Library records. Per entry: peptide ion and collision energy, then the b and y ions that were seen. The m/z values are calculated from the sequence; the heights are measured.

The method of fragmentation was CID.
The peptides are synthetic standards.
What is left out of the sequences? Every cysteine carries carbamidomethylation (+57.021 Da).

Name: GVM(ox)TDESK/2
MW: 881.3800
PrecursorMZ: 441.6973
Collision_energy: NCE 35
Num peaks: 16
147.113 4 y1
157.097 21 b2
234.145 9 y2
290.135 1 y5^2
304.133 14 b3
363.187 6 y3
363.652 82 y6^2
405.180 3 b4
413.187 32 y7^2
478.214 9 y4
520.207 2 b5
579.262 33 y5
649.250 5 b6
726.297 100 y6
736.282 3 b7
825.366 1 y7

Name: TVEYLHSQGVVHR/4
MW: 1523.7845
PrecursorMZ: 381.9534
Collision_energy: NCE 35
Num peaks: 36
156.593 1 y2^2
175.119 1 y1
201.123 25 b2
206.127 2 y3^2
232.470 1 y6^3
255.661 1 y4^2
261.480 1 y7^3
284.172 2 y5^2
307.167 2 y8^3
312.178 5 y2
330.166 1 b3
344.861 2 y9^3
348.201 1 y6^2
372.190 1 b6^2
391.717 4 y7^2
411.246 12 y3
415.706 1 b7^2
442.230 100 y11^3
460.246 5 y8^2
475.253 24 y12^3
479.735 12 b8^2
493.229 1 b4
508.246 3 b9^2
510.315 1 y4
516.789 6 y9^2
557.780 1 b10^2
567.336 4 y5
598.320 6 y10^2
606.313 1 b5
607.314 1 b11^2
662.841 1 y11^2
695.395 1 y6
782.427 1 y7
958.463 1 b8
1015.484 1 b9
1114.553 1 b10

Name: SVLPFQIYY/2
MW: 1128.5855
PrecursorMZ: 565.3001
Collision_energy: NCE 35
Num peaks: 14
182.081 59 y1
187.108 19 b2
300.192 31 b3
345.145 62 y2
397.245 2 b4
458.229 57 y3
544.313 100 b5
586.287 63 y4
672.372 43 b6
733.356 3 y5
785.456 40 b7
830.408 55 y6
943.492 2 y7
948.519 83 b8

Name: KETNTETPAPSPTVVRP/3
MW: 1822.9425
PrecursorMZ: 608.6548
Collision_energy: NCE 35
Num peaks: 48
180.100 1 b3^2
186.124 1 y3^2
235.658 1 y4^2
237.121 1 b4^2
258.145 1 b2
272.172 9 y2
286.182 1 y5^2
334.708 24 y6^2
352.167 1 b6^2
359.193 1 b3
371.240 7 y3
378.224 1 y7^2
402.690 5 b7^2
426.751 100 y8^2
451.217 8 b8^2
462.269 2 y9^2
470.309 6 y4
473.235 4 b4
486.735 25 b9^2
510.795 39 y10^2
561.319 13 y11^2
571.356 14 y5
574.283 4 b5
578.778 17 b11^2
625.841 1 y12^2
627.304 2 b12^2
668.409 40 y6
676.364 4 y13^2
677.828 2 b13^2
703.326 13 b6
727.362 7 b14^2
733.386 2 y14^2
755.441 9 y7
776.896 17 b15^2
783.910 1 y15^2
804.373 41 b7
848.431 2 y16^2
852.494 60 y8
854.947 17 b16^2
901.426 1 b8
923.531 3 y9
972.463 88 b9
1020.584 4 y10
1069.516 1 b10
1121.631 1 y11
1156.548 6 b11
1250.674 1 y12
1253.601 1 b12

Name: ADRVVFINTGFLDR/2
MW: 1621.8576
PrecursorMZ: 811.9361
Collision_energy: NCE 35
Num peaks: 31
290.146 1 y2
343.172 4 b3
401.235 1 b7^2
403.230 1 y3
442.241 1 b4
458.256 1 b8^2
468.251 1 y8^2
537.291 1 b10^2
541.309 3 b5
550.298 1 y4
591.319 1 y10^2
607.320 2 y5
610.825 1 b11^2
667.367 1 b12^2
688.378 4 b6
708.367 3 y6
718.904 100 y12^2
724.880 1 b13^2
776.418 2 y13^2
801.462 3 b7
822.410 5 y7
915.505 3 b8
935.495 7 y8
1016.552 2 b9
1073.574 4 b10
1082.563 13 y9
1181.631 10 y10
1220.642 3 b11
1280.700 10 y11
1333.726 2 b12
1448.753 25 b13

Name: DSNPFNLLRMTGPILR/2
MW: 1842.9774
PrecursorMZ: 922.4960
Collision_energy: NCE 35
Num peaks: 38
288.203 1 y2
317.109 1 b3
401.287 1 y3
414.162 1 b4
472.279 1 y8^2
498.340 1 y4
529.275 1 b9^2
555.361 3 y5
561.230 1 b5
585.363 1 y10^2
642.384 1 y11^2
645.319 1 b11^2
656.409 3 y6
675.273 1 b6
715.919 1 y12^2
722.356 1 b13^2
764.445 6 y13^2
778.898 3 b14^2
787.449 19 y7
788.357 4 b7
821.466 2 y14^2
835.440 1 b15^2
864.983 100 y15^2
901.441 3 b8
943.551 1 y8
1056.635 1 y9
1057.542 2 b9
1169.719 1 y10
1188.583 1 b10
1283.762 1 y11
1289.631 2 b11
1346.652 1 b12
1430.830 1 y12
1443.705 1 b13
1527.883 1 y13
1556.789 1 b14
1641.926 1 y14
1669.873 3 b15

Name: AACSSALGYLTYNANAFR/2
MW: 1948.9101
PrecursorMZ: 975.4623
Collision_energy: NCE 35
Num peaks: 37
303.112 1 b3
322.187 6 y2
390.144 1 b4
393.224 8 y3
477.176 3 b5
507.267 19 y4
535.275 1 y9^2
548.213 8 b6
578.305 13 y5
616.807 4 y10^2
645.317 1 y11^2
661.297 15 b7
692.347 57 y6
718.319 10 b8
737.378 1 y13^2
780.894 2 y14^2
824.410 1 y15^2
855.411 58 y7
881.382 30 b9
904.425 7 y16^2
939.944 5 y17^2
956.458 83 y8
994.466 18 b10
1069.542 75 y9
1095.514 22 b11
1232.606 37 y10
1258.577 14 b12
1289.627 100 y11
1372.620 6 b13
1402.711 26 y12
1443.657 13 b14
1473.749 9 y13
1557.700 4 b15
1560.781 4 y14
1628.737 7 b16
1647.812 3 y15
1775.806 6 b17